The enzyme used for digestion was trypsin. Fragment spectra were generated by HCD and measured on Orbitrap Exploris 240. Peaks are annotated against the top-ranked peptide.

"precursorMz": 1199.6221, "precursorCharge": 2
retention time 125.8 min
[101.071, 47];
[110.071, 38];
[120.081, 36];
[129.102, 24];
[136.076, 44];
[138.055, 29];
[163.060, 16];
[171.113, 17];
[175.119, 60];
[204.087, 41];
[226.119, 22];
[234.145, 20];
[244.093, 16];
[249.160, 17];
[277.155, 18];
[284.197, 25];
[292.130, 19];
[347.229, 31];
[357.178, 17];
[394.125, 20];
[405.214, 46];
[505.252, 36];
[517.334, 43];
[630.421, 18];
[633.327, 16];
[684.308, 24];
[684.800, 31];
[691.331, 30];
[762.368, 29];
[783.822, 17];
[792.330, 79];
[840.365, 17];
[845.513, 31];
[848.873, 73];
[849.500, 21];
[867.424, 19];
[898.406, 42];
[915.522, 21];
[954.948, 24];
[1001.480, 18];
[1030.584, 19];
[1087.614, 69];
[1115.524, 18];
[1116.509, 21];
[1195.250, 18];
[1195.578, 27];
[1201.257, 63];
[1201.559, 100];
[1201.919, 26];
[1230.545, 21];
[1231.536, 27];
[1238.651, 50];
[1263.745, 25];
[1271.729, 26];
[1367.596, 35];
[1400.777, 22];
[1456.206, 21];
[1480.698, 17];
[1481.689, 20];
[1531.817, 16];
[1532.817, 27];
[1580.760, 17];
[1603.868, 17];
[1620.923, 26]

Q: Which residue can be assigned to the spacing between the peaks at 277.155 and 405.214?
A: The two peaks differ by 128.059; this matches glutamine (Q), residue mass 128.059.

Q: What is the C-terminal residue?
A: The residue is lysine (K).

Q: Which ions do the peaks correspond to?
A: 234.145 is y(2) +SK | 347.229 is y(3) +L | 517.334 is y(5) +GI | 630.421 is y(6) +I | 845.513 is y(9) +GSA | 1030.584 is y(11) +NA | 1087.614 is y(12) +G | 1271.729 is y(14) +AI | 1400.777 is y(15) +E | 1531.817 is y(16) +M | 277.155 is b(2) +LY | 405.214 is b(3) +Q | 633.327 is b(5) +VE | 867.424 is b(7) +YA | 129.102 is y(1)-H2O | 249.160 is a(2) | 284.197 is IGI internal | 357.178 is QVE internal | 101.071 is imm(Q) | 136.076 is imm(Y) | 1532.817 is y(16) M+1

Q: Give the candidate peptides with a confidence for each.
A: LYQVEYAMEAIGNAGSAIGILSK
Reliability: confident, 99%

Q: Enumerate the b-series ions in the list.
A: b2, b3, b5 and b7.